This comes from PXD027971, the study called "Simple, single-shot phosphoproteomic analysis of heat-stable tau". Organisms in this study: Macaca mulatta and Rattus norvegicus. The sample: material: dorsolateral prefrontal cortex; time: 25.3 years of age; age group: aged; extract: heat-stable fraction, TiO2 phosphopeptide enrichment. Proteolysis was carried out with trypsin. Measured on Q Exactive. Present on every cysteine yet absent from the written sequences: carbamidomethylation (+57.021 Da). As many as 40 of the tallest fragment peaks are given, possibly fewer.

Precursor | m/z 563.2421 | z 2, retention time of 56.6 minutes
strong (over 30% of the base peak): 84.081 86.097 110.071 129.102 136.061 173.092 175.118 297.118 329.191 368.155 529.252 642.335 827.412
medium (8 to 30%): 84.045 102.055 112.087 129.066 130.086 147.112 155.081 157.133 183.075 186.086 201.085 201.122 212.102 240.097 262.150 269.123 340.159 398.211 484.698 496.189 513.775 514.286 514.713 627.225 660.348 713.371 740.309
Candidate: EAGGALMS(ph)PGR - 0.99
Mods: phosphorylation on S8 | Molecular formula: C42H73N14O18PS | Monoisotopic mass: 1124.4686 Da | Bonds covered: 6 of 10 | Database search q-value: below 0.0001 | From protein: C2 calcium-dependent domain-containing protein 4C (C2CD4C, F6YJ04) | Species: Macaca mulatta
Annotated peaks:
mz,ion
84.045,imm(E-H2O)
86.097,imm(L/I)
102.055,a_1+
112.087,imm(R-NH3)
129.066,int. AG
155.081,int. PG
173.092,a_2+
175.118,y_1+
183.075,b_2-H2O+
186.086,int. AGG
201.085,b_2+
240.097,b_3-H2O+
297.118,b_4-H2O+
329.191,y_3+
368.155,b_5-H2O+
398.211,y_4-H3PO4+
496.189,y_4+
529.252,y_5-H3PO4+
627.225,y_5+
642.335,y_6-H3PO4+
713.371,y_7-H3PO4+
740.309,y_6+
827.412,y_9-H3PO4+